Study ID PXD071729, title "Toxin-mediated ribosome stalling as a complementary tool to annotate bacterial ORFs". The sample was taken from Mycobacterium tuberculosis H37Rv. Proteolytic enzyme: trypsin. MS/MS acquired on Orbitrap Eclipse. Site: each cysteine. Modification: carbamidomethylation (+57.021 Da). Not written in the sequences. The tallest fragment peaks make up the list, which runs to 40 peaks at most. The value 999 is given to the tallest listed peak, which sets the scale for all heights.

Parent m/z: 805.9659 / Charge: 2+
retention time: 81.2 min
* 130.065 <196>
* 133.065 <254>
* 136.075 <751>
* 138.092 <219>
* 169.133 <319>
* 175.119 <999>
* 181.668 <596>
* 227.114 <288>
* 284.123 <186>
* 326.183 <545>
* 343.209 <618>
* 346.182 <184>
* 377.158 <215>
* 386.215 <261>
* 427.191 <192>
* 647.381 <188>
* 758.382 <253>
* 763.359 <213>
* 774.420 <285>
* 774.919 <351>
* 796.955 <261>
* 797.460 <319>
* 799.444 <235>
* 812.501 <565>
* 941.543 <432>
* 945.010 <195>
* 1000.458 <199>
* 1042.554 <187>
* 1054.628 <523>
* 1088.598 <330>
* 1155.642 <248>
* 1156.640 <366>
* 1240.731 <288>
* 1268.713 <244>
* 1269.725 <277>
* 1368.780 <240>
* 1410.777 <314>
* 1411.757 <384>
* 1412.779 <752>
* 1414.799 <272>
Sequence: SREALIESGVLIPAR 0.99
Theoretical neutral mass: 1609.9152 Da; Precursor error: +1.3 ppm; Share of listed intensity explained: 44%; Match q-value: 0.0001; Species: Mycobacterium tuberculosis; Measured neutral mass: 1609.917 Da
Peak assignments: 175.119 y1 +R, 343.209 y3 +PA, 812.501 y8, 941.543 y9 +E, 1054.628 y10 +I, 1042.554 b10, 1155.642 b11 +L, 1268.713 b12 +I, 326.183 y3-17, 227.114 b2-17, 427.191 b4-17, 1240.731 a12, 796.955 precursor-18^2, 797.460 precursor-17^2, 1269.725 b12 M+1